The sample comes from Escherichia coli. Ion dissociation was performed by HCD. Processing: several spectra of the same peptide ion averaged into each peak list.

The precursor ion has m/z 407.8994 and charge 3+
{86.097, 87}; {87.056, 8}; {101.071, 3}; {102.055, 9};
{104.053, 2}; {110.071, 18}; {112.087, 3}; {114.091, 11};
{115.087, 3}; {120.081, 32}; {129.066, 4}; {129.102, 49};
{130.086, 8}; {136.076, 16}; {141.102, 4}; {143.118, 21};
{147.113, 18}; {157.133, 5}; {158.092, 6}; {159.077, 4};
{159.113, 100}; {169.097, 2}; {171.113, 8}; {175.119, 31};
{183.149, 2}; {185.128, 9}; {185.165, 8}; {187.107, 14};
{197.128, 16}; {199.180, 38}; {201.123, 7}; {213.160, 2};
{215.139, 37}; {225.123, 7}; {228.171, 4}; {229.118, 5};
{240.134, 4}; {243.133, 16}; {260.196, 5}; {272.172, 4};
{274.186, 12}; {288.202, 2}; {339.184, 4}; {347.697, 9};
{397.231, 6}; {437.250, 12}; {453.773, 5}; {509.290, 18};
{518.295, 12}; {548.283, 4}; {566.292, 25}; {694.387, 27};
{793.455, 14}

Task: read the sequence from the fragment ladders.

The precursor has m/z 407.8994 and charge 3+, which gives a neutral mass of 1220.676 Da.

The y series goes from the C-terminus, and its starting value is water plus a proton (19.018):
y1 175.119: +156.101 = R
y2 274.186: +99.067 = V
y3 437.250: +163.064 = Y
y4 566.292: +129.042 = E
y5 694.387: +128.095 = K
y6 793.455: +99.068 = V
Subtract the last y ion from the whole peptide (MH+): 428.23 = an open gap

So far the sequence reads [428.23 Da]VKEYVR, with masses in place of the unread parts.

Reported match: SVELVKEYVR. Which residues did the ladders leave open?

Gap 428.23 -> SVEL (428.227)
The peptide's calculated mass is 1220.676 Da.

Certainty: very high
Fragment ions: imm L/I = 86.097, imm E = 102.055, imm R-NH3 = 112.087, imm Y = 136.076, y1-NH3 = 158.092, a2 = 159.113, b2-H2O = 169.097, y1 = 175.119, LV-CO internal = 185.165, b2 = 187.107, VE-CO internal = 201.123, LV internal = 213.160, EL-CO internal = 215.139, EL-H2O internal = 225.123, VK internal = 228.171, VE internal = 229.118, EL internal = 243.133, y2 = 274.186, y5-NH3++ = 339.184, y5++ = 347.697, y6++ = 397.231, y3 = 437.250, y7++ = 453.773, y8-H2O++ = 509.290, y8++ = 518.295, y4-H2O = 548.283, y4 = 566.292, y5 = 694.387, y6 = 793.455